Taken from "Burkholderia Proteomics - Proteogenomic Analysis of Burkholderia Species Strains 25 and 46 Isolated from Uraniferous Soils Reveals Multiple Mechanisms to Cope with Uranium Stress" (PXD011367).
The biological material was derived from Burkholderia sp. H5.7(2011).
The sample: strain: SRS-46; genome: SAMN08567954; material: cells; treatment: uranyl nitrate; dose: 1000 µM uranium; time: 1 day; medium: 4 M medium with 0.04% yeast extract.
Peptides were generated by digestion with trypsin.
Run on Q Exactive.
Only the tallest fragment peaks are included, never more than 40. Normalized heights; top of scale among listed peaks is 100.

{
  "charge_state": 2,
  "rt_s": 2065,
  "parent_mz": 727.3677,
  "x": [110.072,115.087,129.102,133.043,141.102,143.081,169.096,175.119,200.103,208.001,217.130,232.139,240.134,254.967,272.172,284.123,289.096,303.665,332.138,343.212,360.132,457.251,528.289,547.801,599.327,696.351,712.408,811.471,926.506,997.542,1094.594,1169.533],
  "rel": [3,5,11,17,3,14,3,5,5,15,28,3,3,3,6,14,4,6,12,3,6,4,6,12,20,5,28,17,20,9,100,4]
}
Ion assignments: 115.087 is a2; 133.043 is C(cam) immonium; 141.102 is int. PA-CO; 143.081 is b2; 169.096 is int. PA; 175.119 is y1; 200.103 is b3; 272.172 is y2; 284.123 is int. PAD; 289.096 is int. AGC[Carbamidomethyl]; 332.138 is a4; 343.212 is y3; 360.132 is b4; 457.251 is y4; 528.289 is y5; 547.801 is y11++; 599.327 is y6; 712.408 is y7; 811.471 is y8; 926.506 is y9; 997.542 is y10; 1094.594 is y11
Top hit: AAGC[Carbamidomethyl]PADVLAANAPR, 99%
Modifications: carbamidomethylation on C4 | Formula: C60H100N20O20S | Share of listed intensity explained: 79% | Neutral mass: 1452.721 Da